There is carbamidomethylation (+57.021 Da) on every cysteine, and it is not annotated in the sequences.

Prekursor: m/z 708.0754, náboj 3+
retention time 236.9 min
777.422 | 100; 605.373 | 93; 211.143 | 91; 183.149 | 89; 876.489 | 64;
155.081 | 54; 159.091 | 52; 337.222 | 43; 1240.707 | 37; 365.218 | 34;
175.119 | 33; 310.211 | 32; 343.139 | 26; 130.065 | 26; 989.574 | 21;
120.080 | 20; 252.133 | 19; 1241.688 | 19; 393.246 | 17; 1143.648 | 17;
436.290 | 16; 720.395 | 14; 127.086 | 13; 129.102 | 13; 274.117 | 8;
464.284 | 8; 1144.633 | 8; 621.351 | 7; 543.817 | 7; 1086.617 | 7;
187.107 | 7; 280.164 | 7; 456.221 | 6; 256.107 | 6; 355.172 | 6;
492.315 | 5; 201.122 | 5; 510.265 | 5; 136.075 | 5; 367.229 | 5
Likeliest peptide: VSWSLPLVPGPLVGDGFLLR
Assignment confidence: high, 99%
PTMs: none
Calculated mass: 2121.1986 Da
From protein: Tyrosine-protein kinase receptor Tie-1 (TIE1, P35590)
Protein's organism: Homo sapiens
Annotation:
175.119  y1
605.373  y5
720.395  y6
777.422  y7
876.489  y8
989.574  y9
1086.617  y10
543.817  y10^2
1143.648  y11
1240.707  y12
187.107  b2
355.172  b3-18
127.086  internal PG-28
155.081  internal PG
183.149  internal LP-28
201.122  internal SL
211.143  internal LP
252.133  internal PGP
256.107  internal SW-18
274.117  internal SW
310.211  internal PLV
365.218  internal PGPL
464.284  internal PLVPG
120.080  imm. F
159.091  imm. W

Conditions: Material from Homo sapiens was analysed. Sample details: strain: HUVEC (primary human umbilical vein endothelial cells); material: endothelial cells; extract: cytoplasmic protein fraction; treatment: untreated control; method: Q Exactive, data-dependent acquisition, label-free. Digested with trypsin. Acquired with HCD fragmentation.